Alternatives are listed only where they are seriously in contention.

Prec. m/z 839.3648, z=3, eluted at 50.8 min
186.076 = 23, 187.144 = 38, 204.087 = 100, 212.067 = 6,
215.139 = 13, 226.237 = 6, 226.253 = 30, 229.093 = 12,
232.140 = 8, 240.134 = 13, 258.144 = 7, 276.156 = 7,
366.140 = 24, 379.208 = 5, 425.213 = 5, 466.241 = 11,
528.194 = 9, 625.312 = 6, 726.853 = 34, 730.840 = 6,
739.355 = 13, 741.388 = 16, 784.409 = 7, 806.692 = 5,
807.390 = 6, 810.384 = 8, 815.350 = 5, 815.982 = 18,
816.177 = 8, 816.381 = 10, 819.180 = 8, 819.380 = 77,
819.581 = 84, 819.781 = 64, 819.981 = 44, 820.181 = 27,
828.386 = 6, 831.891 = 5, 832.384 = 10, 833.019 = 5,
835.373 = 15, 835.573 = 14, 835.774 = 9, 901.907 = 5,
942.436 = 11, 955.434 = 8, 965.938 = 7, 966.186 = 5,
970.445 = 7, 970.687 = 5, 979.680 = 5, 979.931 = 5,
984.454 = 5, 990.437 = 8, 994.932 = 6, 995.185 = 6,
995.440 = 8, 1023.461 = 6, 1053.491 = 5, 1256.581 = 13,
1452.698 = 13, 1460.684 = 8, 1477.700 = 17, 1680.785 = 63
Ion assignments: ox HexNAc 204.087 | Y1 1680.785 | ox HexHexNAc 366.140 | ox HexNAc-H2O 186.076 | Y0 1477.700 | Y0++ 739.355 | b(2) 229.093 | y(4) 466.241 | Y2++ 942.436 | ox Hex2HexNAc 528.194 | y(2) 232.140 | b(10)-NH3 995.440 | Y3++ 1023.461 | y(12)++ 625.312 | b(2)-NH3 212.067 | y(10) 1053.491 | y(3) 379.208 | b(4) 425.213
Assignment: NNPVGDNSTLSFGR, glycosylated (about 1038 Da of glycan, composition uncertain)
Certainty: 0.90
Observed mass: 2515.073 Da

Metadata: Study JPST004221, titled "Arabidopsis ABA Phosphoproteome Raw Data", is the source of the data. The origin of the sample is Arabidopsis thaliana. Sample details: strain: Col-0; genotype: wild type; material: shoot; treatment: abscisic acid (ABA); dose: 50 µM; time: 90 min; extract: phosphopeptide enrichment (HAMMOC). Proteins were digested with trypsin. Tandem mass spectra were obtained on Q Exactive by means of HCD fragmentation.